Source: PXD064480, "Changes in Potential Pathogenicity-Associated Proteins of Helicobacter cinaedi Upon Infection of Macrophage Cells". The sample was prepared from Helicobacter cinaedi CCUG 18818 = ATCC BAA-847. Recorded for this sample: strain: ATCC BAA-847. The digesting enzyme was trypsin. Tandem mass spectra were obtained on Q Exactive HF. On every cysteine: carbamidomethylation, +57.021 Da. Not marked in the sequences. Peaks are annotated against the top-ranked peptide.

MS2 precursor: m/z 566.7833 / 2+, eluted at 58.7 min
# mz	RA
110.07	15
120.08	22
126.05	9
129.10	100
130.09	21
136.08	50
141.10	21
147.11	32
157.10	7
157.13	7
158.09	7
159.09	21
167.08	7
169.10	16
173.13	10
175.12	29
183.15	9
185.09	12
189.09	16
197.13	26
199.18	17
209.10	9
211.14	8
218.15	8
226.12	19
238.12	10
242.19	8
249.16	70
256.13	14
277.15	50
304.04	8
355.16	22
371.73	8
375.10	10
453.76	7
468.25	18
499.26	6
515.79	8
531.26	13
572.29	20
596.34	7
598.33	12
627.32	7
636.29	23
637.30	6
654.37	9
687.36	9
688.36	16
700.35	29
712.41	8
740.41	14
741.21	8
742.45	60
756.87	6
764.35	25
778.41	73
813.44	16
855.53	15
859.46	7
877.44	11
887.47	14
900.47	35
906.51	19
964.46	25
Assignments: y1 +R (175.12) | y4 +WM[+15.9949]Q (636.29) | y5 +Q (764.35) | y6 +I (877.44) | y7 +S (964.46) | y8^2 +P (531.26) | b2 +AP (169.10) | b3 +S (256.13) | y1-NH3 (158.09) | y4-CH4SO (572.29) | y5-CH4SO (700.35) | y6-CH4SO (813.44) | y7-CH4SO (900.47) | y8-CH4SO^2 (499.26) | b3-H2O (238.12) | a2 (141.10) | imm. W (159.09)
Potential peptides: {"APSIQWM[+15.9949]QR": 0.99}
Formula: C49H77N15O14S
Precursor error: +2.2 ppm
Matched intensity: 26%
Cleavages seen: 6 of 8
Source protein: Tol-Pal system beta propeller repeat protein TolB (tolB, A0AAI8MJC0)
Residues whose order the peaks leave open: W6-Q8